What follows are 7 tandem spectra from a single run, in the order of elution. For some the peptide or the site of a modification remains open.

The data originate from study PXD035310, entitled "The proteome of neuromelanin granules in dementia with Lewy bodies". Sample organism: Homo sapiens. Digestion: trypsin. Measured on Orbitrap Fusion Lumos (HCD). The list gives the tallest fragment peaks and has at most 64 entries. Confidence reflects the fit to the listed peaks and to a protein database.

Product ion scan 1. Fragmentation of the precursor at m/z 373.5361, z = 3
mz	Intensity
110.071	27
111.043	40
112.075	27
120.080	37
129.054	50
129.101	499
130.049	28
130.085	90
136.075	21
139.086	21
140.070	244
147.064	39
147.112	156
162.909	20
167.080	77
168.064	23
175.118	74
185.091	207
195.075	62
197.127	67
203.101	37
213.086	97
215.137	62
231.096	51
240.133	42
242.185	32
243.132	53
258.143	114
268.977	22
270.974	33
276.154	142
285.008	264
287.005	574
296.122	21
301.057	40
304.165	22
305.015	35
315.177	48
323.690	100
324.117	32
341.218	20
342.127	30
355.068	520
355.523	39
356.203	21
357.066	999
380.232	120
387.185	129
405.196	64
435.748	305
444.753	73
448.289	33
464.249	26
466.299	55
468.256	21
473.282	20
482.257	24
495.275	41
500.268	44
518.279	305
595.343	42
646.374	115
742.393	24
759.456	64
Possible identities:
- ETELKLEEK - 99%
Labelled peaks: 129.101 y(1)-H2O; 130.085 y(1)-NH3; 147.112 y(1); 203.101 y(3)++; 213.086 b(2)-H2O; 231.096 b(2); 258.143 y(2)-H2O; 276.154 y(2); 315.177 y(5)-NH3++; 323.690 y(5)++; 342.127 b(3)-H2O; 380.232 y(6)++; 387.185 y(3)-H2O; 405.196 y(3); 435.748 y(7)-H2O++; 444.753 y(7)++; 495.275 y(8)++; 500.268 y(4)-H2O; 518.279 y(4); 646.374 y(5); 759.456 y(6)

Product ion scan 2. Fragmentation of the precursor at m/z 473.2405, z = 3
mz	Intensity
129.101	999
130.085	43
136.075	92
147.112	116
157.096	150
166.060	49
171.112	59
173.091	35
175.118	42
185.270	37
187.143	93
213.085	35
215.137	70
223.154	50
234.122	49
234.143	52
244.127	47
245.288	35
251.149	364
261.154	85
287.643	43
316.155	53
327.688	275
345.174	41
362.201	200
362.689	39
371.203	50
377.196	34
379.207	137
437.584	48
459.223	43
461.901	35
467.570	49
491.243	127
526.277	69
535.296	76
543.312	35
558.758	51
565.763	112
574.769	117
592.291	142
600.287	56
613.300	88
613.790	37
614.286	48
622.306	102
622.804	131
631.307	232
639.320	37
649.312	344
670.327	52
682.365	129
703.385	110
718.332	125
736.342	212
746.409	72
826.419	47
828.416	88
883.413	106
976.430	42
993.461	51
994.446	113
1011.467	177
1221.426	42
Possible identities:
- GVLHQFSGTETNK - 99%
Labelled peaks: 129.101 a(2); 130.085 y(1)-NH3; 147.112 y(1); 157.096 b(2); 173.091 y(3)-NH3++; 223.154 int LH-CO; 244.127 y(2)-NH3; 251.149 int LH; 261.154 y(2); 287.643 y(5)-H2O++; 316.155 y(6)-H2O++; 345.174 y(3)-NH3; 362.201 y(3); 379.207 int LHQ; 491.243 y(4); 526.277 int LHQF; 535.296 b(5); 565.763 y(10)-H2O++; 574.769 y(10)++; 592.291 y(5); 622.306 y(11)-H2O++; 622.804 y(11)-H2O++ M+1; 631.307 y(11)++; 649.312 y(6); 682.365 b(6); 718.332 y(7)-H2O; 736.342 y(7); 826.419 b(8); 883.413 y(8); 993.461 y(9)-H2O; 994.446 y(9)-NH3; 1011.467 y(9)

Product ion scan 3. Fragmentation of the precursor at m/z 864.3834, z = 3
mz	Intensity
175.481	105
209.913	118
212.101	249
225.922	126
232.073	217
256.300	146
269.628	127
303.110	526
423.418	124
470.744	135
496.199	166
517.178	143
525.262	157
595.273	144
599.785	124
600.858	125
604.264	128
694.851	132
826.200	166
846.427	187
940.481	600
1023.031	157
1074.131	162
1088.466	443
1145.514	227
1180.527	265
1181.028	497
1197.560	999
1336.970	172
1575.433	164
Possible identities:
- AC[Carbamidomethyl]ALGSEQSGSSC[Carbamidomethyl]VPC[Carbamidomethyl]PPGHYIEK - 60%
Labelled peaks: 232.073 b(2); 303.110 b(3); 470.744 y(8)++; 940.481 y(8); 1088.466 y(20)++; 1180.527 y(22)++; 1181.028 y(22)++ M+1; 1197.560 y(10)

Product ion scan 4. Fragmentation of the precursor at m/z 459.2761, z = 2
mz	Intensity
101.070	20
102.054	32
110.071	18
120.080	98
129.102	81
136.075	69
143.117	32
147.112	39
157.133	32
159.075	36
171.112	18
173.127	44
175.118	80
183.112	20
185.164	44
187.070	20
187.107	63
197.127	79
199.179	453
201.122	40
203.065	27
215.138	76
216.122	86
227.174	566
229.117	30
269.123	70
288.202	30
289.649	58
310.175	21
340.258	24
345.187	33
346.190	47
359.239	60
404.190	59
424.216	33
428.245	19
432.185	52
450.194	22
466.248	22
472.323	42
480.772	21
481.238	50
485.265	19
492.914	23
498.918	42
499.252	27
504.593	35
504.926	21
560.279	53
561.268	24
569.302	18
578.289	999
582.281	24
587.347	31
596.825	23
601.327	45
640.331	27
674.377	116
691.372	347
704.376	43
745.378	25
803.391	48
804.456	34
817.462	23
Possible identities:
- LLIPGNYK - 99%
Labelled peaks: 129.102 y(1)-H2O; 136.075 imm Y; 147.112 y(1); 199.179 a(2); 227.174 b(2); 269.123 int PGN; 289.649 y(5)++; 310.175 y(2); 340.258 b(3); 346.190 y(6)++; 424.216 y(3); 432.185 int PGNY; 481.238 y(4); 561.268 y(5)-NH3; 578.289 y(5); 691.372 y(6); 804.456 y(7)

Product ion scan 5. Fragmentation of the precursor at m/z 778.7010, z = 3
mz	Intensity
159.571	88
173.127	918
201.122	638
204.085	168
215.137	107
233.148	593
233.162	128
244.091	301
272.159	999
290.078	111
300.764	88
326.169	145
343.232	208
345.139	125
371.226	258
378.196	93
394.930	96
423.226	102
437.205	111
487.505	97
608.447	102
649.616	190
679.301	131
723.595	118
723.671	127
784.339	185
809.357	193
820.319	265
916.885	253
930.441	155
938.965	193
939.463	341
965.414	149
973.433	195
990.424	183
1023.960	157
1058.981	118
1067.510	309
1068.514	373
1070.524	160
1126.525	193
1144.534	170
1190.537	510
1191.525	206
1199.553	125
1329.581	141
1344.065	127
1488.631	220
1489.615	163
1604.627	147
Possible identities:
- SLAVC[Carbamidomethyl]EESSARPGGESLQDQTL - 90%
Labelled peaks: 173.127 a(2); 201.122 b(2); 215.137 y(2)-H2O; 233.148 y(2); 244.091 int QD; 272.159 b(3); 290.078 int C[Carbamidomethyl]E; 343.232 a(4); 345.139 int DQT; 371.226 b(4); 809.357 b(16)++; 973.433 y(9)-NH3; 1126.525 y(11)-H2O; 1144.534 y(11); 1190.537 b(11)

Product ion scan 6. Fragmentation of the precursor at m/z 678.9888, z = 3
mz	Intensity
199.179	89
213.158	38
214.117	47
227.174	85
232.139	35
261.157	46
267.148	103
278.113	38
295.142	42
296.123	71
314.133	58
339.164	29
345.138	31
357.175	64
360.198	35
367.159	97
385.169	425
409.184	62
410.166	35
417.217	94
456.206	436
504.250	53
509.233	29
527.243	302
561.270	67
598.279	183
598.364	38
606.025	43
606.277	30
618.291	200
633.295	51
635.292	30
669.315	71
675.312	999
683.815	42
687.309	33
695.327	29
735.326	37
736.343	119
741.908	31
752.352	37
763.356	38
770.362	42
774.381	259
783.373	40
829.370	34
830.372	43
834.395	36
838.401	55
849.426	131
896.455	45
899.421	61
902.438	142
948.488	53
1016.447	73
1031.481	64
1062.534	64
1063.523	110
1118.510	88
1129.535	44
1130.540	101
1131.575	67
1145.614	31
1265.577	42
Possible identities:
- [Gln->pyro-Glu]-QTTAAAAATFSEQVGGGSGGAGR - 99%
Labelled peaks: 214.117 int AAA; 232.139 y(2); 296.123 b(3)-H2O; 314.133 b(3); 345.138 int SEQ; 357.175 a(4); 360.198 y(4); 367.159 b(4)-H2O; 385.169 b(4); 417.217 y(5); 456.206 b(5); 504.250 y(6); 509.233 b(6)-H2O; 527.243 b(6); 561.270 y(7); 598.279 b(7); 618.291 y(8); 633.295 y(14)++; 669.315 b(8); 675.312 y(9); 683.815 y(15)++; 752.352 b(9)-H2O; 770.362 b(9); 774.381 y(10); 899.421 b(10)-H2O; 902.438 y(11); 1031.481 y(12); 1118.510 y(13); 1265.577 y(14)

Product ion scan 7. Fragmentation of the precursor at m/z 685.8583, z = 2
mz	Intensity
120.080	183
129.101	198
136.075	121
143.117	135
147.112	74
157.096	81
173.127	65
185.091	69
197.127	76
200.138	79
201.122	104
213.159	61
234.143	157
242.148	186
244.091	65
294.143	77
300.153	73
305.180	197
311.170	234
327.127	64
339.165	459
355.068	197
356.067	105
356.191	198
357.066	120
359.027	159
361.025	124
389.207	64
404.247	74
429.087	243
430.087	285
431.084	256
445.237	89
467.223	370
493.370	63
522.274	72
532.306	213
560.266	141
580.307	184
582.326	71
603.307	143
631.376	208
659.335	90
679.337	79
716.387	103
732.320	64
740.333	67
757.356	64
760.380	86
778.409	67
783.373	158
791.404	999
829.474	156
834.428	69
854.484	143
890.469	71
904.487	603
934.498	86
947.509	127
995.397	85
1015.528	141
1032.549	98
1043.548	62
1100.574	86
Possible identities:
- [Gln->pyro-Glu]-QNLQLC[Carbamidomethyl]VQVASK - 50%
- [Gln->pyro-Glu]-QNLQIC[Carbamidomethyl]VQVASK - 50%
Labelled peaks, taking the likeliest candidate: 129.101 y(1)-H2O; 147.112 y(1); 234.143 y(2); 242.148 int LQ; 305.180 y(3); 311.170 a(3); 339.165 b(3); 356.191 int NLQ; 404.247 y(4); 467.223 b(4); 532.306 y(5); 580.307 b(5); 631.376 y(6); 740.333 b(6); 791.404 y(7); 904.487 y(8); 1015.528 y(9)-NH3; 1032.549 y(9)